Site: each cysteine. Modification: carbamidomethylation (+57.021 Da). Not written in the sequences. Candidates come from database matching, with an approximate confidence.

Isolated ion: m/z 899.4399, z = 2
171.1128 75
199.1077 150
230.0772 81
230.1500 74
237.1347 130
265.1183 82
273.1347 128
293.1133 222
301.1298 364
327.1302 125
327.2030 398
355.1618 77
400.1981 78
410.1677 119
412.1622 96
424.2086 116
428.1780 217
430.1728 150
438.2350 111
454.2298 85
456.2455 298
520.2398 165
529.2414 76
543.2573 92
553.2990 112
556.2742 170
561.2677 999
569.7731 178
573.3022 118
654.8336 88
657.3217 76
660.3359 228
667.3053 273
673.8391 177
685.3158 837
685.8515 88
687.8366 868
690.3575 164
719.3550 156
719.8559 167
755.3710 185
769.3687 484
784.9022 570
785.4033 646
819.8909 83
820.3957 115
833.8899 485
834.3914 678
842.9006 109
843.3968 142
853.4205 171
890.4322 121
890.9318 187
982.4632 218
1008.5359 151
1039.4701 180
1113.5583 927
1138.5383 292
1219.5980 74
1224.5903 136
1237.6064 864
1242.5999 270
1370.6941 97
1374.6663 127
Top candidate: GGDPTKEPEQVVHYEI
Posterior probability: 99%
PTMs: none | Calculated mass: 1796.8581 Da | Intensity explained: 87% | Bond coverage: 11 of 15 | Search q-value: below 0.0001 | Neutral mass: 1796.865 Da | Residues whose order the peaks leave open: G1-D3, P8-Q10
Annotated peaks: 171.1128: internal PT-CO | 199.1077: internal PT | 230.0772: b3 | 230.1500: internal TK | 237.1347: internal VH | 265.1183: internal YE-CO | 273.1347: internal HY-CO | 293.1133: internal YE | 301.1298: internal HY | 327.1302: b4 | 327.2030: internal PTK | 355.1618: internal PEQ | 400.1981: internal VHY | 410.1677: b5-H2O | 412.1622: internal HYE-H2O | 424.2086: y3 | 428.1780: b5 | 430.1728: internal HYE | 454.2298: internal PEQV | 456.2455: internal PTKE | 520.2398: b10^2+ | 529.2414: internal VHYE | 543.2573: y4-H2O | 553.2990: internal PTKEP | 556.2742: b6 | 561.2677: y4 | 569.7731: b11^2+ | 657.3217: a7 | 660.3359: y5 | 667.3053: b7-H2O | 685.3158: b7 | 685.8515: y11^2+ | 687.8366: b13^2+ | 690.3575: internal PEQVVH | 769.3687: b14^2+ | 784.9022: y13^2+ | 785.4033: y13^2+ isotope | 833.8899: b15^2+ | 834.3914: b15^2+ isotope | 890.4322: precursor-H2O^2+ | 890.9318: precursor-NH3^2+ | 1039.4701: b10 | 1113.5583: y9 | 1138.5383: b11 | 1219.5980: b12-H2O | 1224.5903: y10-H2O | 1237.6064: b12 | 1242.5999: y10 | 1370.6941: y11 | 1374.6663: b13

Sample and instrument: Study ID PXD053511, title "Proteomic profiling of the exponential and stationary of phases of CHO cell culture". Organism of origin: Cricetulus griseus. Conditions of this sample: strain: CHO-K1GS (non-antibody producing); material: cell pellet; medium: CD FortiCHO with 4 mM L-glutamine; treatment: cycloheximide before harvest; dose: 100 µg/ml for 5 min; time: 96 h (exponential phase). Proteolytic enzyme: trypsin. Fragmentation by HCD; spectra measured on Orbitrap Eclipse.